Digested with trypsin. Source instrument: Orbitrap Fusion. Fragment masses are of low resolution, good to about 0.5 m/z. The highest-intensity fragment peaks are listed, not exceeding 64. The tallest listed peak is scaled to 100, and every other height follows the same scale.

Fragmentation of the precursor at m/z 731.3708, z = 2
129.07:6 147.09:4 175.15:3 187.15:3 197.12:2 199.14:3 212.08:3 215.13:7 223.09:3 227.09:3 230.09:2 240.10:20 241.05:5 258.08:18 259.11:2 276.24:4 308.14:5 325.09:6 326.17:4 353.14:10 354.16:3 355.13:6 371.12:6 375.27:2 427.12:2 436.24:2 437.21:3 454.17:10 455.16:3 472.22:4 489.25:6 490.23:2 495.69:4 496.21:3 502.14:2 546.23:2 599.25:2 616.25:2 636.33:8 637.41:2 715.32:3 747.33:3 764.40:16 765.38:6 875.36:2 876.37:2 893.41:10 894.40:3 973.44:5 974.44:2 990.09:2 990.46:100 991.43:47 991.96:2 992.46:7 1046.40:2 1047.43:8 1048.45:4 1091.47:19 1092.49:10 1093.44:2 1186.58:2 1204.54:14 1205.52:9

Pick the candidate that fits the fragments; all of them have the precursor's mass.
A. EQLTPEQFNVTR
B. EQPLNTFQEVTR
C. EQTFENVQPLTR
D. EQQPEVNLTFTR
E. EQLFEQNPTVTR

The answer is A, EQLTPEQFNVTR. Matched ions (b and y): 17 for A, 7 for B, 5 for C, 7 for D and 9 for E.

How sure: 0.99
Fragment assignments:
175.15,y1
276.24,y2
375.27,y3
489.25,y4
636.33,y5
764.40,y6
893.41,y7
990.46,y8
495.69,y8 2+
1091.47,y9
546.23,y9 2+
1204.54,y10
258.08,b2
371.12,b3
747.33,y6-NH3
875.36,y7-H2O
240.10,b2-H2O
353.14,b3-H2O
454.17,b4-H2O
230.09,a2
490.23,y4 isotope
637.41,y5 isotope
765.38,y6 isotope
894.40,y7 isotope
991.43,y8 isotope
1092.49,y9 isotope
1205.52,y10 isotope